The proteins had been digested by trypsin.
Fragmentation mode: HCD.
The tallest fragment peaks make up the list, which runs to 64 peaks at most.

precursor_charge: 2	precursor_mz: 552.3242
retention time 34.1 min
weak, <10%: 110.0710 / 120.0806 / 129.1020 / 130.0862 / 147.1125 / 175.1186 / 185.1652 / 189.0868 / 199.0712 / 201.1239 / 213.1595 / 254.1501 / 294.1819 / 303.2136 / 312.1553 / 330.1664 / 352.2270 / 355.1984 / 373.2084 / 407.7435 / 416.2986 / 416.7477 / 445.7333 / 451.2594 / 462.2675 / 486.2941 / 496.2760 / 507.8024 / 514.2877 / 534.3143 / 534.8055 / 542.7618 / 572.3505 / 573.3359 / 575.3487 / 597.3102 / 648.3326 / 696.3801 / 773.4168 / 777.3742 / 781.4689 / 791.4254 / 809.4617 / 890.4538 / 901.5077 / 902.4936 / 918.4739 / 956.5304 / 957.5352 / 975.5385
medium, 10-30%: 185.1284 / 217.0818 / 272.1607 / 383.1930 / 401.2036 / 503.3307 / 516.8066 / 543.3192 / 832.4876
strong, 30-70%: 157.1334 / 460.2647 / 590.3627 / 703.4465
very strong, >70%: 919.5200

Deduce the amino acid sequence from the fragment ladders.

The 2+ precursor at m/z 552.3242 corresponds to a neutral mass of 1102.634 Da.

y series, read from the C-terminus, beginning at water plus a proton (19.018):
y1 147.1125: +128.0947 = K
y2 303.2136: +156.1011 = R
y3 416.2986: +113.0850 = L/I
y4 503.3307: +87.0321 = S
y5 590.3627: +87.0320 = S
y6 703.4465: +113.0838 = L/I
y7 832.4876: +129.0411 = E
y8 919.5200: +87.0324 = S
Spacing between the final y ion and MH+: 184.12 = a gap that could be A + L/I

b series from the N-terminal end, starting value H+ (1.007):
b2 185.1284: +184.1211 = a gap that could be A + L/I
b3 272.1607: +87.0323 = S
b4 401.2036: +129.0429 = E
b5 514.2877: +113.0841 = L/I
b ion 957.5352: +443.2475 = a gap that this step does not resolve
From the final b ion to the full peptide (MH+, water subtracted): 128.10 = K

Combined: <gap 184.1211>SELSSLRK. These steps give only the mass of each gap. Any L could be I.

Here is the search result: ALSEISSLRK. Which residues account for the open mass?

AL weighs 184.121, for the gap of 184.1211.
The peptide's calculated mass is 1102.635 Da.

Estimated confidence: very strong, 99%
Peak identities:
919.5200  y8
460.2647  y8(2+)
590.3627  y5
157.1334  a2
703.4465  y6
185.1284  b2
832.4876  y7
543.3192  prec-H2O(2+)
516.8066  y9(2+)
401.2036  b4
383.1930  b4-H2O
503.3307  y4
217.0818  internal SE
272.1607  b3
451.2594  y8-H2O(2+)
147.1125  y1
352.2270  y6(2+)
330.1664  internal LSE
901.5077  y8-H2O
416.7477  y7(2+)
254.1501  b3-H2O
957.5352  b9
129.1020  y1-H2O
486.2941  a5
407.7435  y7-H2O(2+)
303.2136  y2
189.0868  internal SE-CO
496.2760  b5-H2O
514.2877  b5
416.2986  y3
373.2084  a4
130.0862  y1-NH3
902.4936  y8-NH3
507.8024  y9-H2O(2+)
199.0712  internal SE-H2O
312.1553  internal LSE-H2O
573.3359  y5-NH3
201.1239  internal LS
572.3505  y5-H2O
Probably co-isolated: TRAPNGVLFK [z=2] - y2 294.1819, b6 597.3102, b7 696.3801, b8 809.4617, b9 956.5304